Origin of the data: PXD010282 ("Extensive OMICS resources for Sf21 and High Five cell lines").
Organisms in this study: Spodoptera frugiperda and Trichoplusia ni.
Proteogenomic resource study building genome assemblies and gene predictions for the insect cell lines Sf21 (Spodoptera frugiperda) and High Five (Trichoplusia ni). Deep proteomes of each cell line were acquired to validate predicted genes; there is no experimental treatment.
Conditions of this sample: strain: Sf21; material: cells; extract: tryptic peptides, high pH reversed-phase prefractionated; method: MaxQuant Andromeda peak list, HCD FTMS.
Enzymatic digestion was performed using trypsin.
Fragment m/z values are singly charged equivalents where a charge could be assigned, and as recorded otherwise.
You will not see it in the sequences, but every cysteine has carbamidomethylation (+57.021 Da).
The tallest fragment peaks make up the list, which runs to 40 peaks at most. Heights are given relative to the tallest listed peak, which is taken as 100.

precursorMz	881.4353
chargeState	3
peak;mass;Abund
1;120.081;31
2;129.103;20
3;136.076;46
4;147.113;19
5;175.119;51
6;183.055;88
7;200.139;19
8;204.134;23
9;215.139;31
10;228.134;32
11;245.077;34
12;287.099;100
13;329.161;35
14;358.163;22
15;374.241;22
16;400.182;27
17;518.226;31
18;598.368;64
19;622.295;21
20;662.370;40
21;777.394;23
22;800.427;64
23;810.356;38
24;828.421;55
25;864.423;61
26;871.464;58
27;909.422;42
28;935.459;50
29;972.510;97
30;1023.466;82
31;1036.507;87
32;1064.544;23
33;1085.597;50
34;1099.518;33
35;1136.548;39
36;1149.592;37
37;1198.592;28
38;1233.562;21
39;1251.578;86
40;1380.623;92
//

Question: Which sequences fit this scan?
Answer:
1) IENHQGMVNLDEIITASDGIM[+15.9949]VAR: 0.99

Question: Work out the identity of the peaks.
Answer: 972.510 y10-CH4SO, 1380.623 b12, 1036.507 y10, 1251.578 b11, 1023.466 b9, 800.427 y8-CH4SO, 598.368 y6-CH4SO, 864.423 y8, 871.464 y9-CH4SO, 175.119 y1, 935.459 y9, 1085.597 y11-CH4SO, 909.422 b8, 662.370 y6, 1136.548 b10, 810.356 b7, 1149.592 y11, 245.077 int(DE), 228.134 int(NL), 215.139 a2, 777.394 y7, 358.163 int(LDE), 1233.562 b11-H2O, 622.295 b5, 200.139 int(NL-CO)